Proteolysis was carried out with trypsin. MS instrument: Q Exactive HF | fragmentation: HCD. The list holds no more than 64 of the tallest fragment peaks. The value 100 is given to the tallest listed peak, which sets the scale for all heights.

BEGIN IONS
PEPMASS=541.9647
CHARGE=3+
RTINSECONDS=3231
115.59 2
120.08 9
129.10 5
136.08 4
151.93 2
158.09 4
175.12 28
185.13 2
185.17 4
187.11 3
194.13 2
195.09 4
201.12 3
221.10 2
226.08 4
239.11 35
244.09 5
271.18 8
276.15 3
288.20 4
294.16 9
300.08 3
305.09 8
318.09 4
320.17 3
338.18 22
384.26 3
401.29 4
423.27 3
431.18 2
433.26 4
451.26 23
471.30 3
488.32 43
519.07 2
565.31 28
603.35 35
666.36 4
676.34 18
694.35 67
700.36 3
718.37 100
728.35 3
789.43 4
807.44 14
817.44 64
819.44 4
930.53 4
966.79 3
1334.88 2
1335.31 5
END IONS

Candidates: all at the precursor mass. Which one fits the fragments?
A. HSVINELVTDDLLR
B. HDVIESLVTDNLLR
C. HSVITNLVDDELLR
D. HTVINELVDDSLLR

Pick D, HTVINELVDDSLLR.

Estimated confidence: 99%
Matched peaks:
175.12,y1
288.20,y2
401.29,y3
488.32,y4
603.35,y5
718.37,y6
817.44,y7
930.53,y8
239.11,b2
338.18,b3
451.26,b4
565.31,b5
694.35,b6
807.44,b7
158.09,y1-NH3
271.18,y2-NH3
384.26,y3-NH3
700.36,y6-H2O
221.10,b2-H2O
320.17,b3-H2O
433.26,b4-H2O
676.34,b6-H2O
789.43,b7-H2O
423.27,a4
666.36,a6
201.12,int TV
226.08,int NE-H2O
244.09,int NE
300.08,int DDS-H2O
318.09,int DDS
431.18,int DDSL